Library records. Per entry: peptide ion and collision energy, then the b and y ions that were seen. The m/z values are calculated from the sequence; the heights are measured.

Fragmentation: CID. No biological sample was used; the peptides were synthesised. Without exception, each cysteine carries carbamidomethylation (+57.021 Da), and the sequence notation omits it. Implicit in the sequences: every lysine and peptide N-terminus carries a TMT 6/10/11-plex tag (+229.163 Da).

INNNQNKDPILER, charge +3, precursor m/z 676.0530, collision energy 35
700.39	100% b8++
627.38	50% y5+
927.48	8% b6+
926.52	7% b12++
642.87	4% b7++
842.45	3% y12++
862.00	3% b11++
685.38	2% b4+
805.46	2% b10++
343.25	1% b1+

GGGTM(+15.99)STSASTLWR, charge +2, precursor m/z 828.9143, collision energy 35
1296.63	100% b12+
474.28	82% y3+
1008.51	82% y9+
921.48	73% y8+
1155.55	64% y10+
1482.71	64% b13+
502.28	59% b4+
733.40	59% y6+
344.21	55% b2+
1183.55	50% b11+
995.47	45% b9+
361.20	36% y2+
401.23	36% b3+
575.33	36% y4+
662.36	36% y5+
736.35	36% b6+
649.32	32% b5+
924.43	27% b8+
1082.50	27% b10+
1370.64	27% y13+
685.82	23% y13++
1313.62	23% y12+
287.19	18% b1+
410.72	18% y7++
628.80	18% y11++
837.40	18% b7+
1256.59	5% y11+

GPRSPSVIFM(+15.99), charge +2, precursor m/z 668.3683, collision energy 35
512.31	100% b8++
585.85	98% b9++
1023.61	69% b8+
313.12	28% y2+
910.53	26% b7+
455.77	21% b7++
627.38	18% b4+
1170.68	17% b9+
426.21	5% y3+
540.35	5% b3+
709.36	4% y6+
1049.54	4% y9+
287.19	3% b1+
406.23	3% b6++
811.46	3% b6+
796.39	2% y7+
362.72	1% b5++
525.27	1% y4+

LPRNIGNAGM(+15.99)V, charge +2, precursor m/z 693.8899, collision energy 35
1044.53	100% y10+
343.25	74% b1+
635.35	73% b10++
561.83	46% b9++
533.32	32% b8++
497.80	26% b7++
823.54	15% b5+
1065.64	14% b8+
1122.66	14% b9+
994.60	13% b7+
677.33	10% y7+
710.45	8% b4+
880.56	8% b6+
564.24	7% y6+
596.41	7% b3+
440.31	5% b2+
507.22	5% y5+
322.14	4% y3+
412.27	4% b5++
522.77	4% y10++
265.12	3% y2+
791.37	3% y8+
393.18	2% y4+
947.47	1% y9+

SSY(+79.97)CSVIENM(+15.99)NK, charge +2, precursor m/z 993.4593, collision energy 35
1106.48	100% b7+
1235.52	97% b8+
880.44	94% y5+
751.40	73% y4+
376.28	49% y1+
894.33	30% b5+
490.32	26% y2+
1349.56	26% b9+
807.29	25% b4+
637.35	22% y3+
1339.65	22% y9+
1610.64	17% b11+
1092.59	16% y7+
1179.62	15% y8+
1669.72	15% y11+
1496.60	14% b10+
317.20	12% b1+
404.23	12% b2+
647.26	12% b3+
835.36	9% y11++
1582.68	7% y10+
670.33	6% y9++
791.85	5% y10++
546.80	2% y7++
590.32	2% y8++
993.40	1% b6+

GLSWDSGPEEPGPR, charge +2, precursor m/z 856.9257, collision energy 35
788.41	100% b5+
925.44	95% y9+
1287.61	75% b10+
426.25	72% y4+
1158.56	32% b9+
555.29	18% y5+
1313.58	15% y12+
838.41	13% y8+
1040.46	11% y10+
932.47	10% b7+
400.28	8% b2+
487.31	8% b3+
1226.54	8% y11+
875.45	7% b6+
673.39	6% b4+
781.38	6% y7+
287.19	4% b1+
1426.66	3% y13+
1029.52	2% b8+
1441.68	2% b12+
1538.73	2% b13+

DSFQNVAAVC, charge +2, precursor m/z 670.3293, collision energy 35
1161.61	100% b9+
1062.54	66% b8+
920.47	48% b6+
991.50	39% b7+
278.12	27% y2+
420.19	20% y4+
345.20	16% b1+
633.30	14% y6+
821.40	14% b5+
349.15	11% y3+
707.36	11% b4+
761.36	9% y7+
519.26	7% y5+
579.30	7% b3+
908.43	5% y8+
995.46	2% y9+

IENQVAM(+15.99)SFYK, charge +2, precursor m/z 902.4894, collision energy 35
714.40	100% b4+
813.47	100% b5+
884.50	100% b6+
376.28	50% y1+
472.30	50% b2+
539.34	50% y2+
686.41	50% y3+
773.44	50% y4+
991.51	50% y6+

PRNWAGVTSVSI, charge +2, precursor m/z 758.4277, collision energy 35
599.83	100% b9++
692.88	88% b11++
649.36	64% b10++
556.31	33% b8++
1010.57	24% b7+
506.28	19% y5+
854.48	9% b5+
1111.62	8% b8+
1198.65	7% b9+
1297.72	7% b10+
456.26	6% b6++
911.50	6% b6+
662.37	5% y7+
483.32	4% b2+
597.37	4% b3+
783.45	3% b4+
318.20	2% y3+
219.13	1% y2+

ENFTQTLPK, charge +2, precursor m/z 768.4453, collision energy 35
473.26	100% b2+
1063.63	52% y7+
950.48	22% b6+
849.43	16% b5+
687.46	14% y4+
586.41	11% y3+
620.32	11% b3+
916.57	11% y6+
721.37	10% b4+
376.28	9% y1+
1177.68	8% y8+
359.21	7% b1+
815.52	6% y5+
1160.61	1% b8+